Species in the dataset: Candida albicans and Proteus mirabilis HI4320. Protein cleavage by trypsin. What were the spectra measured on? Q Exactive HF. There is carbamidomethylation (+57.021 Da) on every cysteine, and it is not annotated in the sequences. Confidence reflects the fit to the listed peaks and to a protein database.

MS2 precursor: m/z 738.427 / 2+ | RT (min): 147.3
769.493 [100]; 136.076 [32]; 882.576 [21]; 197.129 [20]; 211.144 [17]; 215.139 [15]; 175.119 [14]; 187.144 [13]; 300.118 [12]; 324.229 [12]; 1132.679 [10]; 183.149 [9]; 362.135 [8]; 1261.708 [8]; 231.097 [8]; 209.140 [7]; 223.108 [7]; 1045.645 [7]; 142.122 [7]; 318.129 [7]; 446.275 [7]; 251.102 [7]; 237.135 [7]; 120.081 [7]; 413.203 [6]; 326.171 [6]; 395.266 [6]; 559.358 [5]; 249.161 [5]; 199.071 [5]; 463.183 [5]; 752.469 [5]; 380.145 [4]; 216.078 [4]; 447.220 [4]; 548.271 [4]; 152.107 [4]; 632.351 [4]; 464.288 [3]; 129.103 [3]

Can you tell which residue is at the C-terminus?
Arginine [R].

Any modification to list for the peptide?
No modification to report.

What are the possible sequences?
LTESYIPLIASIR, probability 0.99

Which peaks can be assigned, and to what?
175.119 -> y1, 446.275 -> y4, 559.358 -> y5, 769.493 -> y7, 882.576 -> y8, 1045.645 -> y9, 1132.679 -> y10, 1261.708 -> y11, 215.139 -> b2, 752.469 -> y7-NH3, 197.129 -> b2-H2O, 326.171 -> b3-H2O, 413.203 -> b4-H2O, 187.144 -> a2, 183.149 -> IP-CO internal, 211.144 -> IP internal, 223.108 -> SY-CO internal, 231.097 -> TE internal, 251.102 -> SY internal, 300.118 -> TES-H2O internal, 318.129 -> TES internal, 324.229 -> IPL internal, 362.135 -> ESY-H2O internal, 380.145 -> ESY internal, 395.266 -> PLIA internal, 136.076 -> imm Y

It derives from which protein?
Type VI secretion system baseplate subunit TssK (PMI0742, B4ET54, Proteus mirabilis), residues 297 to 309.

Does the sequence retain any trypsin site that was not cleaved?
No site was missed.